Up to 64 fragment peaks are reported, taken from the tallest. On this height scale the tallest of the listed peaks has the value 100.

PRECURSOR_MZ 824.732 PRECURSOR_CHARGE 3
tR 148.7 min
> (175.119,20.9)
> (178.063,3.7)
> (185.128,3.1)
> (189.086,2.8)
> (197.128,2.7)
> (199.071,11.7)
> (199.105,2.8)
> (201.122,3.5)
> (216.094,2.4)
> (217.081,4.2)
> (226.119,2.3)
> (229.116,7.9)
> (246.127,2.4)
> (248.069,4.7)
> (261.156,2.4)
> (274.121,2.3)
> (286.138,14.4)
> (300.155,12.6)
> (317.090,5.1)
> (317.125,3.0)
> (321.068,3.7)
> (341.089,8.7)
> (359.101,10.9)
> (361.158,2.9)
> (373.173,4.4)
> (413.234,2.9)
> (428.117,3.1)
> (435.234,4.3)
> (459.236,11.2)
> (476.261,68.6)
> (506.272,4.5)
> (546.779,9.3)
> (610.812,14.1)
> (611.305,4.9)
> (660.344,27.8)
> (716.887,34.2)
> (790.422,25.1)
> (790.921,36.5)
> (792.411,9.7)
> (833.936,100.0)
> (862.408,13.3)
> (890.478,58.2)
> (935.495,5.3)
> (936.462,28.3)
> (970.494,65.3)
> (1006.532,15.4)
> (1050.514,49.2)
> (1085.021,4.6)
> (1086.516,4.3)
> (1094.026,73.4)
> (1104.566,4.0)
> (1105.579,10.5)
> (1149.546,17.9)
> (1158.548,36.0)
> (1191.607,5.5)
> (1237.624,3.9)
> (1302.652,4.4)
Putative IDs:
1. GVESC(cam)C(cam)LSFIVQRPAYEPGFR: 99%
Chemical formula: C109H166N30O32S2
Intensity explained: 83%
Backbone bonds with an ion: 14 of 20
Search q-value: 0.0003
Neutral mass: 2471.174 Da
Fragment matches:
- y1, 175.119
- y4, 476.261
- y8, 936.462
- y9++, 546.779
- y10++, 610.812
- y11++, 660.344
- y12++, 716.887
- y13++, 790.422
- y14++, 833.936
- y15++, 890.478
- y16++, 970.494
- y17++, 1050.514
- y18++, 1094.026
- y19++, 1158.548
- b3, 286.138
- b4, 373.173
- b20++, 1149.546
- y4-NH3, 459.236
- y11-NH3, 1302.652
- y18-H2O++, 1085.021
- ES-CO internal, 189.086
- ES-H2O internal, 199.071
- LS internal, 201.122
- ES internal, 217.081
- VE internal, 229.116
- C(cam)L-CO internal, 246.127
- SC(cam) internal, 248.069
- C(cam)L internal, 274.121
- C(cam)C(cam) internal, 321.068
- y13++ M+1, 790.921

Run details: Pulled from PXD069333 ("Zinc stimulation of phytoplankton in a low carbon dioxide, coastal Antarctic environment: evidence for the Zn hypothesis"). Enzymatic digestion was performed using trypsin. Acquired on Orbitrap Fusion.